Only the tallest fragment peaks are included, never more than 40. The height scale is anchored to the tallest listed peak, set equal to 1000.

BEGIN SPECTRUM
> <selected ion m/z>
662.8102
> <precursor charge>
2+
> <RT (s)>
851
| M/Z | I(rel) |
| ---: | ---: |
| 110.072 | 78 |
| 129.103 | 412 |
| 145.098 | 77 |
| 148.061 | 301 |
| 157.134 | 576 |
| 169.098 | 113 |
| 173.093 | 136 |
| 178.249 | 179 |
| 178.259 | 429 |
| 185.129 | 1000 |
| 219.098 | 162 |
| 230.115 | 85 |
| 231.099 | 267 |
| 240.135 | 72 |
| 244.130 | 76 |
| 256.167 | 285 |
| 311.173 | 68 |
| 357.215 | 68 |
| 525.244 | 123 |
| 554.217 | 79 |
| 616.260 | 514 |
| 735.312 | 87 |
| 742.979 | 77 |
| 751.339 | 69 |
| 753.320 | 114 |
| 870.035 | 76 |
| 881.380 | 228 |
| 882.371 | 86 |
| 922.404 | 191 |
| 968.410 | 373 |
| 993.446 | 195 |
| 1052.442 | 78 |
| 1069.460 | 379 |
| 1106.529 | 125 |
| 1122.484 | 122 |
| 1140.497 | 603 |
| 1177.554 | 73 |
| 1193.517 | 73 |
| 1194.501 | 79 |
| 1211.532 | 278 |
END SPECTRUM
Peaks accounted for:
mz,ion
148.061,y1 +E
219.098,y2 +A
616.260,y6
753.320,y7 +H
881.380,y9 +GA
968.410,y10 +S
1069.460,y11 +T
1140.497,y12 +A
1211.532,y13 +A
185.129,b2 +IA
256.167,b3 +A
357.215,b4 +T
1106.529,b12
735.312,y7-H2O
1052.442,y11-NH3
1122.484,y12-H2O
1193.517,y13-H2O
1194.501,y13-NH3
157.134,a2
145.098,int(AT-CO)
173.093,int(AT)
244.130,int(AAT)
110.072,immonium H
Interpretation: IAATSGAHPEGNAE (almost certain)
PTMs: none
Precursor mass error: +0.3 ppm
Backbone bonds with an ion: 9 of 13
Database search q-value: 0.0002
From protein: La-related protein 4 (LARP4, Q71RC2)
Position in protein: 46-59

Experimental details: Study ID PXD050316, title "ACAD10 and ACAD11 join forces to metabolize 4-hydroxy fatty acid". Sample organism: Homo sapiens. Sample conditions: material: cell lysate affinity pull-down; extract: anti-HA pull-down. Cleavage enzyme: Glu-C. Setup: Orbitrap Fusion Lumos, HCD.